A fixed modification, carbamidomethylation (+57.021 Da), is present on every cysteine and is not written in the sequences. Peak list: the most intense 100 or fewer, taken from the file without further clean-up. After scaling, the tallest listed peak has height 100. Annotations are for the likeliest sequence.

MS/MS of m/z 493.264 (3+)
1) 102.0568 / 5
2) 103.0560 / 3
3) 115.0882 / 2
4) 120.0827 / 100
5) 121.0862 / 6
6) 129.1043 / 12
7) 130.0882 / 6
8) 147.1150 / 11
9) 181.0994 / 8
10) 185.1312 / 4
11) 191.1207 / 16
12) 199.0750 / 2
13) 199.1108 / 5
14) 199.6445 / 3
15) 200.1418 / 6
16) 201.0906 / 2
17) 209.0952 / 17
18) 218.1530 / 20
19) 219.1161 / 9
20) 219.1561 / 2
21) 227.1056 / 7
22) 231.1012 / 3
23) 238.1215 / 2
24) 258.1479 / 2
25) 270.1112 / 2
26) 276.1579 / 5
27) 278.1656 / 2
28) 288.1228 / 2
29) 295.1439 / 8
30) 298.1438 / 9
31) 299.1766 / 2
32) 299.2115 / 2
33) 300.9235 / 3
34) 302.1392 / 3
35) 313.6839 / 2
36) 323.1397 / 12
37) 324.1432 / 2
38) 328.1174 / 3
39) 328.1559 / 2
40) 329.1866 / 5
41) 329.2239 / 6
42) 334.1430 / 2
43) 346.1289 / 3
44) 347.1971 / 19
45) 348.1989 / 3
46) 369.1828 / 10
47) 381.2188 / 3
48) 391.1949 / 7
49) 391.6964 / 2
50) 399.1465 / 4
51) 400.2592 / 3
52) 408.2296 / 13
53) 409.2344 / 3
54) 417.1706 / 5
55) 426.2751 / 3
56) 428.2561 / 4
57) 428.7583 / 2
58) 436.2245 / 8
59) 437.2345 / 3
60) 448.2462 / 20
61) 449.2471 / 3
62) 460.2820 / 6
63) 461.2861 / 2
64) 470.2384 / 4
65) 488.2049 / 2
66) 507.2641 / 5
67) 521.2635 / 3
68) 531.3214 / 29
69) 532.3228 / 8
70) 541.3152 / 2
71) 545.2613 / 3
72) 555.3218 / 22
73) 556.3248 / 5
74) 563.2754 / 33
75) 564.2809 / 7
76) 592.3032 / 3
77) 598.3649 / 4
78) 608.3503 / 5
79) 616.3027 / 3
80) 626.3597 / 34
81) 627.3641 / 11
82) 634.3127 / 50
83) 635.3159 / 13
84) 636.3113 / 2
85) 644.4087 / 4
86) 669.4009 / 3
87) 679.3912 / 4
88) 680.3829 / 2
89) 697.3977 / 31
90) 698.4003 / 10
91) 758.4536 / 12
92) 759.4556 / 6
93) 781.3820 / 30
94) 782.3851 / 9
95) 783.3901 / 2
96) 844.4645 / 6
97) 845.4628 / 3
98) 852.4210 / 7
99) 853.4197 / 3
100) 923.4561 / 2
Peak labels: y1 +K 147.1150, y2 +A 218.1530, y3 +E 347.1971, y4 +T 448.2462, y5 +D 563.2754, y6 +A 634.3127, y7 +F 781.3820, y7++ 391.1949, y8 +A 852.4210, y9 +A 923.4561, b3 +KVT 329.2239, b4 +P 426.2751, b5 +E 555.3218, b5++ 278.1656, b6 +A 626.3597, b6++ 313.6839, b7 +A 697.3977, b8 +F 844.4645, y1-H2O 129.1043, y1-NH3 130.0882, y2-H2O 200.1418, y3-H2O 329.1866, y5-H2O 545.2613, y6-H2O 616.3027, b6-H2O 608.3503, b7-H2O 679.3912, a6 598.3649, a7 669.4009, int TP-H2O 181.0994, int AF-CO 191.1207, int TP 199.1108, int EA 201.0906, int PE-H2O 209.0952, int AF 219.1161, int PE 227.1056, int TE 231.1012, int ADT-H2O 270.1112, int ADT 288.1228, int PEA 298.1438, int TEA 302.1392, int DTE-H2O 328.1174, int TPE 328.1559, int FAD 334.1430, int DTE 346.1289, int PEAA 369.1828, int ADTE 417.1706, immonium E 102.0568, immonium F 120.0827, immonium F isotope 121.0862, y2 isotope 219.1561, y3 isotope 348.1989, y7++ isotope 391.6964, y4 isotope 449.2471, b5 isotope 556.3248, y5 isotope 564.2809, b6 isotope 627.3641, y6 isotope 635.3159, b7 isotope 698.4003, y7 isotope 782.3851, y7 2nd isotope 783.3901, b8 isotope 845.4628, y8 isotope 853.4197
What it could be:
* KVTPEAAFADTEAK | confident, 99%
Theoretical neutral mass: 1476.7460 Da
Intensity explained: 78%
Cleavages seen: 11 of 13

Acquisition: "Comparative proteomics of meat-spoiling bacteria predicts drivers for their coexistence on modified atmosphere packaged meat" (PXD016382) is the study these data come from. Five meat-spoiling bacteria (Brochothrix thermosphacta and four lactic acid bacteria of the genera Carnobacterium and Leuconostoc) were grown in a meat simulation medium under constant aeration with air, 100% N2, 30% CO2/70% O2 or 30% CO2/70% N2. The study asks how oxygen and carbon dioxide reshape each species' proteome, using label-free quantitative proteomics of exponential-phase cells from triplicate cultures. Proteolysis: trypsin. Data were collected with HCD fragmentation on Q Exactive HF-X.